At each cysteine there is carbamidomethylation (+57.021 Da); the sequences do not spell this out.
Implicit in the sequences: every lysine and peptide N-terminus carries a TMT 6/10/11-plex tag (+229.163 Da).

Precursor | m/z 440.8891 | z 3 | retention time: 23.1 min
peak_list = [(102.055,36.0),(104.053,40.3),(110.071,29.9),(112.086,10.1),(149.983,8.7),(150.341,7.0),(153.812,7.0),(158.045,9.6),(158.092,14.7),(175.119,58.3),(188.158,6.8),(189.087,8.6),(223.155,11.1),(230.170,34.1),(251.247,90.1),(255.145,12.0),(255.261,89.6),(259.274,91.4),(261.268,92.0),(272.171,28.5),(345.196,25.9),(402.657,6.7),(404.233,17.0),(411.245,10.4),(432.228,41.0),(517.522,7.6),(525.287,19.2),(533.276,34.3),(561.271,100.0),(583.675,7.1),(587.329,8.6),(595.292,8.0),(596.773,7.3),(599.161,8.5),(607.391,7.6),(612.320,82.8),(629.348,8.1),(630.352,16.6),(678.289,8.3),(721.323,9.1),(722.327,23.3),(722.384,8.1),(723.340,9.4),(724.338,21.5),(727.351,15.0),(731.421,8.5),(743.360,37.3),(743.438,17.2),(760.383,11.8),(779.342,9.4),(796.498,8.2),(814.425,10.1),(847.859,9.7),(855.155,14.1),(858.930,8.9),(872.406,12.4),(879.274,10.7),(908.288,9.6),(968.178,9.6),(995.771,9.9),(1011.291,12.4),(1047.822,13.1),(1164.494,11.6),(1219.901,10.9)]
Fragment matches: 102.055: imm E, 104.053: imm M, 112.086: imm R-NH3, 158.092: y1-NH3, 175.119: y1, 230.170: tag ion, 255.145: y2-NH3, 272.171: y2, 345.196: b1, 404.233: a2, 411.245: y3-NH3, 432.228: b2, 525.287: y4-NH3, 533.276: a3, 561.271: b3, 612.320: y5-NH3, 629.348: y5, 743.360: y6-NH3, 760.383: y6, 779.342: b5, 872.406: y7-NH3
Rank 1: DSEMSNRPR (0.99)
Modified residues: only the fixed ones; Formula: C49[13C]4H90N17[15N]O19S; Monoisotopic mass: 1319.6455 Da; Cleavages seen: 7 of 8; Neutral mass: 1319.645 Da

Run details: Taxonomy: Mytilus galloprovincialis. Gill proteins extracted in urea/thiourea/CHAPS, pooled (4 gills), acetone-precipitated, reduced, alkylated, trypsin-digested, TMT6plex-labelled, high-pH reversed-phase fractionated (8 fractions); nanoLC-MS/MS on an LTQ Orbitrap Elite. Conditions of this sample: run type: fraction series; material: gills; mixed conditions: control, solvent control (acetone) and TDCPP 10 µg/L at 7 and 28 days; extract: high pH reversed-phase peptide fraction; fraction: fraction 1. Digestion was done with trypsin. Recorded on LTQ Orbitrap Elite.